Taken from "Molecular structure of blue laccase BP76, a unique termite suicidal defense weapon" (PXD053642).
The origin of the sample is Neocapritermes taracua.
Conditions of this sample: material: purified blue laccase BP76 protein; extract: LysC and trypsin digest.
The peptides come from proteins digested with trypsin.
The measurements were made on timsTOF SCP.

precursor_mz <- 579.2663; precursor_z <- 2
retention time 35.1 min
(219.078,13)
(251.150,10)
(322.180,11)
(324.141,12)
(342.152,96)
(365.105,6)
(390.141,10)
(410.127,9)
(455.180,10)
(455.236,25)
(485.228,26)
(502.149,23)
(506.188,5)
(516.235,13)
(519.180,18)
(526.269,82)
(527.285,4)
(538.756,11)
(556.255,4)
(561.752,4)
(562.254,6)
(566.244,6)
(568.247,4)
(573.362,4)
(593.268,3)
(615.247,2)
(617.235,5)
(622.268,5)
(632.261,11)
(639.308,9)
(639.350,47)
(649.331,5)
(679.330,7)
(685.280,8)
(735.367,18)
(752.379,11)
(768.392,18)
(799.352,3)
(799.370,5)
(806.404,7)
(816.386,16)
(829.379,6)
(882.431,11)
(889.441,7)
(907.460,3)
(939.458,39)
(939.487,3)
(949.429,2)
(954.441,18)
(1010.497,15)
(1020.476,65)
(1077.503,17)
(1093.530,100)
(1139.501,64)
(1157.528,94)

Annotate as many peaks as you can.
y2 +HW 342.15, y3 +I 455.24, y4 +A 526.27, y5 +L 639.35, y6 +E 768.39, y7 +N 882.43, y8 +G 939.46, y9 +A 1010.50, b2 +M[Oxidation]A 219.08, b4 +GN 390.14, b5 +E 519.18, b6 +L 632.26, b8 +AI 816.39, y2-H2O 324.14, b5-CH4SO 455.18, b5-NH3 502.15, b6-NH3 615.25, b7-H2O 685.28, b8-CH4SO 752.38, b8-NH3 799.37, b9-CH4SO 889.44, parent 1157.53

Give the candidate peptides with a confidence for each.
{"M[Oxidation]AGNELAIHW": 0.99}

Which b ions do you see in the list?
b2, b4, b5, b6 and b8.

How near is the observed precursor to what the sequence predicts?
Theoretical m/z = 579.2740, thus error = -13.4 ppm.

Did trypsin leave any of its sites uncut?
None present.

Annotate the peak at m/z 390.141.
Ion b4 is the peak at m/z 390.141: the first 4 residues (MAGN), charge 1+.